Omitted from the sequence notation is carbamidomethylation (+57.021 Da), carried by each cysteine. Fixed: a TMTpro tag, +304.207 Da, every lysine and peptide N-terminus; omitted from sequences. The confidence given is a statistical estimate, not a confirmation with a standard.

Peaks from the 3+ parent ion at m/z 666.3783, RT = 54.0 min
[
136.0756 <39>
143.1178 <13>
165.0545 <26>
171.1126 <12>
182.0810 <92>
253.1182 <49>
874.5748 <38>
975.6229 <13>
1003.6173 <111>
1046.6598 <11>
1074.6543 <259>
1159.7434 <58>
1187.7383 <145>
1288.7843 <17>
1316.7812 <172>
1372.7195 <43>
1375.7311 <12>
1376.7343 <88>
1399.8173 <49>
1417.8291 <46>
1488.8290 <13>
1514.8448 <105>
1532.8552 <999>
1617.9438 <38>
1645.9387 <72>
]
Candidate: KHEAIETDIVAY
Conf.: near certain
Could also be: none
Molecular formula: C78[13C]14H147N17[15N]4O27 | Calculated mass: 1996.1126 Da | Precursor error: +0.2 ppm | Explained intensity: 93% | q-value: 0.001 | Protein: Spectrin beta chain, non-erythrocytic 2 (Sptbn2, Q9QWN8) | Position in protein: 466-477 | Species: Rattus norvegicus | Peptide ends: one end was not made by the enzyme | Order taken from the database: K1-H2
Peak assignments: 136.0756 (immonium Y); 143.1178 (internal VA-CO); 171.1126 (internal VA); 182.0810 (y1); 253.1182 (y2); 874.5748 (b2); 975.6229 (a3); 1003.6173 (b3); 1046.6598 (a4); 1074.6543 (b4); 1159.7434 (a5); 1187.7383 (b5); 1288.7843 (a6); 1316.7812 (b6); 1399.8173 (b7-H2O); 1417.8291 (b7); 1514.8448 (b8-H2O); 1532.8552 (b8); 1617.9438 (a9); 1645.9387 (b9)

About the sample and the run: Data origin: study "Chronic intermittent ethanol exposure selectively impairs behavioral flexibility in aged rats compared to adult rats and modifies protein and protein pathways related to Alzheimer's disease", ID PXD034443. Species: Rattus norvegicus. Recorded for this sample: material: hippocampus; time: young adult (8 weeks old at start); tmt mix: ethanol gavage and water gavage rats; fraction: 21. Enzymatic digestion was performed using trypsin. Source instrument: Q Exactive HF.